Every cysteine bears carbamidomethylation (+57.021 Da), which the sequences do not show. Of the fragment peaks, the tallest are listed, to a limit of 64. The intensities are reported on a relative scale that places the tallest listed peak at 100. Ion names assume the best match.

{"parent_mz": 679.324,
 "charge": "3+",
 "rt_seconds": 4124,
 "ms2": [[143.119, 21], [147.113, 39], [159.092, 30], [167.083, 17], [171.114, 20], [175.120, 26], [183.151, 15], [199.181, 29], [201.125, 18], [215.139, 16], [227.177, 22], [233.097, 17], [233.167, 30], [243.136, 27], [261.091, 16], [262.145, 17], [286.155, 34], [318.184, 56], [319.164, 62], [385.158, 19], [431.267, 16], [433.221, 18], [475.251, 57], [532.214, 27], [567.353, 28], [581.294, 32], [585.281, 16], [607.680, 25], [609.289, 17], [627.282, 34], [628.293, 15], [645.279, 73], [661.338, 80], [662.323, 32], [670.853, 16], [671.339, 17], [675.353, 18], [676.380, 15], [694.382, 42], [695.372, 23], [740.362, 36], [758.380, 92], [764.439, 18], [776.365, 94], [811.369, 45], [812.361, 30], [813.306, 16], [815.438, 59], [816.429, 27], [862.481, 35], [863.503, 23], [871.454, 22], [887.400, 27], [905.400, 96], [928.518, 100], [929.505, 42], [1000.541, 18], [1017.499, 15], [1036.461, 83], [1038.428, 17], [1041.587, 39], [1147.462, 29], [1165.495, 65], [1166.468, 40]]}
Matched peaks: 147.11 = y1+ | 159.09 = Imm-W | 199.18 = int LL-CO | 215.14 = int EL-CO | 227.18 = int LL | 233.10 = int EM-CO | 243.14 = int EL | 261.09 = int EM | 262.15 = y2+ | 319.16 = y3+ | 385.16 = b4-H2O+ | 475.25 = y4+ | 532.21 = b5+ | 581.29 = b6-CH4SO+ | 627.28 = b6-H2O+ | 645.28 = b6+ | 661.34 = y5+ | 694.38 = b7-CH4SO+ | 740.36 = b7-H2O+ | 758.38 = b7+ | 776.37 = y6+ | 871.45 = b8+ | 887.40 = y7-H2O+ | 905.40 = y7+ | 1036.46 = y8+ | 1147.46 = y9-H2O+ | 1165.50 = y9+
Call: M[+15.9949]GPTELLIEMEDWK[+27.9949]GDK (prob. 65%) / MGP[+15.9949]TELLIEMEDWK[+27.9949]GDK (prob. 25%)
The doubt is over which residue is modified.
Protein match: Fibrinogen beta chain (FGB, P02675); Neutral mass: 2034.950 Da

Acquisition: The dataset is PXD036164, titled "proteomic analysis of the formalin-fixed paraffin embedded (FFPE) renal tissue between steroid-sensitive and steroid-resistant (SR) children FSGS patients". Material from Homo sapiens was analysed. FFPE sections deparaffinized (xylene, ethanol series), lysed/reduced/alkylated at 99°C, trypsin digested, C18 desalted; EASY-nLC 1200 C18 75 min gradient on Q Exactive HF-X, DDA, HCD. Experimental condition: material: kidney biopsy, formalin-fixed paraffin-embedded; clinical group: focal segmental glomerulosclerosis (children). Peptides were generated by digestion with trypsin. Ion dissociation was performed by HCD.